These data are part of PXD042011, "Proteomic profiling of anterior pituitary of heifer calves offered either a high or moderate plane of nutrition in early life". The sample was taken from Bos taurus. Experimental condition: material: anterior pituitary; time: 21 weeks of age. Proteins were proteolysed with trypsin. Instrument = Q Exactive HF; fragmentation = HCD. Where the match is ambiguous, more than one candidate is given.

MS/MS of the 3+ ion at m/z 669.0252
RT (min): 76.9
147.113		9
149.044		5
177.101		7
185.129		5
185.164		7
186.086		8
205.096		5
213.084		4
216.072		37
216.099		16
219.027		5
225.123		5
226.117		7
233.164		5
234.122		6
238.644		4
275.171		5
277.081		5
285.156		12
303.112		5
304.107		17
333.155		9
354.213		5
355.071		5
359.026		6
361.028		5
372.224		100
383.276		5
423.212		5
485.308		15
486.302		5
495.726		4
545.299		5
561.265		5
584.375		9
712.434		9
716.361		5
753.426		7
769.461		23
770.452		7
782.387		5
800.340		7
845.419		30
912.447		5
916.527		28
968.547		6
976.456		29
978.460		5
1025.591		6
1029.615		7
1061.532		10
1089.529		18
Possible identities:
1) RLLEGM[+15.9949]EMIFGQVIPGAK - high
Mods: oxidation on M6; Chemical formula: C89H149N23O25S2; Calculated mass: 2004.0536 Da; Matched intensity: 57%; Backbone bonds with an ion: 11 of 17
Annotation: 147.113 y1+, 275.171 y3+, 372.224 y4+, 485.308 y5+, 584.375 y6+, 712.434 y7+, 769.461 y8+, 916.527 y9+, 1029.615 y10+, 383.276 b3+, 845.419 b7+, 423.212 b7++, 976.456 b8+, 354.213 y4-H2O+, 177.101 internal FG-CO, 186.086 internal GQ, 205.096 internal FG, 226.117 internal PGA, 285.156 internal GQV, 333.155 internal FGQ